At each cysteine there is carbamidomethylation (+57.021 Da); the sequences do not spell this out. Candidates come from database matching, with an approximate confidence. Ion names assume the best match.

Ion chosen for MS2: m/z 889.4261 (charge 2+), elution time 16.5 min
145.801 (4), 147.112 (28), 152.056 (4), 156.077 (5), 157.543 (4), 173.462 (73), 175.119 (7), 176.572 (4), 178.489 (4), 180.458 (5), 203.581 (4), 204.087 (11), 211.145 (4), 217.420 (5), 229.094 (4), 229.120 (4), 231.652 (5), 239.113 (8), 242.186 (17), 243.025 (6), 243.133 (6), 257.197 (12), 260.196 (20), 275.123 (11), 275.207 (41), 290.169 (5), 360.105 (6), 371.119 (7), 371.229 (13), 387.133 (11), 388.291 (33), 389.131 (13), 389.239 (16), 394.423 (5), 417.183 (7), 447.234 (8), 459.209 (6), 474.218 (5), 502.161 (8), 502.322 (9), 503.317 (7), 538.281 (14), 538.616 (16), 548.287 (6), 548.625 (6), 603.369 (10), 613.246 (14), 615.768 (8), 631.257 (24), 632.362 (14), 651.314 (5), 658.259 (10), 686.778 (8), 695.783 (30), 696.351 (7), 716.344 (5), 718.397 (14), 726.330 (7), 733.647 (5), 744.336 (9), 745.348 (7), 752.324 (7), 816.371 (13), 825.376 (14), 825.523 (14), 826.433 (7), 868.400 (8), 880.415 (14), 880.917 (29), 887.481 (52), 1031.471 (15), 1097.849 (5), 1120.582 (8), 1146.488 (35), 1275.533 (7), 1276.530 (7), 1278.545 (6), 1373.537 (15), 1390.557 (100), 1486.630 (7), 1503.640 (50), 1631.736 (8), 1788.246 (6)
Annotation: 147.112 y1, 211.145 internal PI, 229.120 internal DL, 242.186 internal LK, 257.197 y2-H2O, 275.207 y2, 360.105 internal DED, 387.133 b3, 388.291 y3, 502.161 b4, 503.317 y4, 632.362 y5, 658.259 b5, 686.778 b11-H2O^2+, 695.783 b11^2+, 752.324 b12^2+, 816.371 b13^2+, 868.400 b7, 880.415 p-H2O^2+, 880.917 p-NH3^2+, 1120.582 y9, 1146.488 b9, 1275.533 b10, 1276.530 b10 iso1, 1373.537 b11-NH3, 1390.557 b11, 1503.640 b12, 1631.736 b13
Proposed peptides:
1) CPEDRPIYDEDLKK (99%)
PTMs: only the fixed ones | Molecular formula: C76H120N20O27S | Calculated monoisotopic mass: 1776.8352 Da | Explained intensity: 48% | Order not fixed by the main ion series: C1-E3, P6-I7, Y8-D9

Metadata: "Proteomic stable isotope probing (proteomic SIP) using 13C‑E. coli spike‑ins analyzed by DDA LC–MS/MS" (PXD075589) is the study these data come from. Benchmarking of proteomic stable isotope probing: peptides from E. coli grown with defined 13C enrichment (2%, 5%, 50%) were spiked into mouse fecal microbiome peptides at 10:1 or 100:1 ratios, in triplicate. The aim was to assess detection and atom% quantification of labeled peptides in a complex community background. Experimental condition: organism: mouse gut microbiome with Escherichia coli spike-in; material: feces peptides spiked with E. coli peptides; treatment: 13C-labeled E. coli peptide spike-in; dose: 2 atom% 13C. The protease used was trypsin. Spectra from Orbitrap Fusion, fragmentation method HCD.